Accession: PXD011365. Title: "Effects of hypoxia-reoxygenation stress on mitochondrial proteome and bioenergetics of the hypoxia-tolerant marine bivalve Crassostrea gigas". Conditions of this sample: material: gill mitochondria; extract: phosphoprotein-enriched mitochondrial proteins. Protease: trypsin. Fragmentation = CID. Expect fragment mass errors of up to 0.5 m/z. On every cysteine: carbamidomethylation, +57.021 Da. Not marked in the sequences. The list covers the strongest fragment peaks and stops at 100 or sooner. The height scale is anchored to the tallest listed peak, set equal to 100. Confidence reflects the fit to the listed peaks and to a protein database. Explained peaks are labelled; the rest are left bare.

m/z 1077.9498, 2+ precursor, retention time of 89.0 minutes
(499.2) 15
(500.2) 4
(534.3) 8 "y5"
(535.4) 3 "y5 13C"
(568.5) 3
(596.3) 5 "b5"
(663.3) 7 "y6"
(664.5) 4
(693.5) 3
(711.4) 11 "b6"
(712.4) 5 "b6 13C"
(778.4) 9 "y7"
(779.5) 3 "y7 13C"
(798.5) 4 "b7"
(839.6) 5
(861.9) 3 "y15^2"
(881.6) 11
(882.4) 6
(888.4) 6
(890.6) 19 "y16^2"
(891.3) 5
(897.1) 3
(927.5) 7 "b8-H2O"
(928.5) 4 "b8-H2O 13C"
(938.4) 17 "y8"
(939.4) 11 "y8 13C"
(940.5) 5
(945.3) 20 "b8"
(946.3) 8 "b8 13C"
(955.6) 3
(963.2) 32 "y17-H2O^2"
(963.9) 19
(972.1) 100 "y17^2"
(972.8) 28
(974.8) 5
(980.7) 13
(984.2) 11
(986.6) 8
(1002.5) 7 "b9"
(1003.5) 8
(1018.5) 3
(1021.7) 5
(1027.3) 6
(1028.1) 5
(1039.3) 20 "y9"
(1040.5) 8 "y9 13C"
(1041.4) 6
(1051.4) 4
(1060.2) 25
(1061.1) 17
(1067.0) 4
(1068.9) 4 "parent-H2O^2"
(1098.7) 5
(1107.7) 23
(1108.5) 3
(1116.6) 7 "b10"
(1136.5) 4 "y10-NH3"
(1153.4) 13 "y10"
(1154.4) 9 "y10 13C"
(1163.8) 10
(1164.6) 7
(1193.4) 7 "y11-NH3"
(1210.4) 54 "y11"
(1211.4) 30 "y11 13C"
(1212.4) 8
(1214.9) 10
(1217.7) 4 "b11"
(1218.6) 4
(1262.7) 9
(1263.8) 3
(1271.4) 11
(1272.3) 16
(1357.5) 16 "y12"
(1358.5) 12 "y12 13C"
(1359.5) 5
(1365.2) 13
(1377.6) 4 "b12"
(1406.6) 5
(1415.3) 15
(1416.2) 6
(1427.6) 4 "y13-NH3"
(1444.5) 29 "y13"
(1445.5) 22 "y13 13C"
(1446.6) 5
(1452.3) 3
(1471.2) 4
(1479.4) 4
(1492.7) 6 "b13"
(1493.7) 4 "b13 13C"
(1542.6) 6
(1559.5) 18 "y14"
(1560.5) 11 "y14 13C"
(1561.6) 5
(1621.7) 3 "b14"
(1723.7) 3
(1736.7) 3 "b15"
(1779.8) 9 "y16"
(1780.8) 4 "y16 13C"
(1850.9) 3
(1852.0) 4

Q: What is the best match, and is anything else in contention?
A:
  LVYGYDSFGNTCDEDNTGK: 99%

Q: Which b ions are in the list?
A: b5, b6, b7, b8, b9, b10, b11, b12, b13, b14 and b15.